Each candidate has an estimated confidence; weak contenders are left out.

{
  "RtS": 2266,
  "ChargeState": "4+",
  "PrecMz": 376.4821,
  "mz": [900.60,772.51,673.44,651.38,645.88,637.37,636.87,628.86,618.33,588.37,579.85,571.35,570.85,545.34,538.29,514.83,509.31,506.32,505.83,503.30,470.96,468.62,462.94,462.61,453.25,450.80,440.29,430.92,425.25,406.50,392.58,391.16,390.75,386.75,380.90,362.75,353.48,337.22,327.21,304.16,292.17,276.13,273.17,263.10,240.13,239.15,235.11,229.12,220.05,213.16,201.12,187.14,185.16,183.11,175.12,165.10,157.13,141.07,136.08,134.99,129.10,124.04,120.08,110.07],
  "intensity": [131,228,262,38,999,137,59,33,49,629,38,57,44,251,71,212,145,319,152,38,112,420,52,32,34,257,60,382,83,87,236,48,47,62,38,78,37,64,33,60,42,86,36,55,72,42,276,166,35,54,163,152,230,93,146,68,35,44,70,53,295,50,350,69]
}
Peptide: VLDFQKVKLKER (prob. 99%)
Modifications: none | Calculated monoisotopic mass: 1501.8980 Da | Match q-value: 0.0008 | Source protein: U2 small nuclear ribonucleoprotein A' (SNRPA1, P09661) | Taxon: Homo sapiens | Order not shown by the fragments: L9-K10
Peak annotations: y1 (175.12); y2 (304.16); y4 (545.34); y4²⁺ (273.17); y5 (673.44); y5²⁺ (337.22); y6 (772.51); y6²⁺ (386.75); y7 (900.60); y7²⁺ (450.80); y8²⁺ (514.83); y9²⁺ (588.37); y9³⁺ (392.58); y10²⁺ (645.88); y10³⁺ (430.92); y11³⁺ (468.62); b2 (213.16); y8-H2O²⁺ (505.83); y8-NH3²⁺ (506.32); y9-NH3²⁺ (579.85); y10-H2O²⁺ (636.87); y10-NH3²⁺ (637.37); a2 (185.16); int(LD-CO) (201.12); int(LD) (229.12); int(DF-CO) (235.11); int(DF) (263.10); int(FQ) (276.13); int(DFQ) (391.16); int(FQKV) (503.30); imm. F (120.08)

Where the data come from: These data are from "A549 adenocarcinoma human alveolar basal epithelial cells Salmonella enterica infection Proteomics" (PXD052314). Organisms in this study: Escherichia coli and Homo sapiens. Conditions of this sample: strain: A549; material: cells. The experiment did not involve protease digestion of the sample. Which instrument and fragmentation? Orbitrap Exploris 480 and HCD.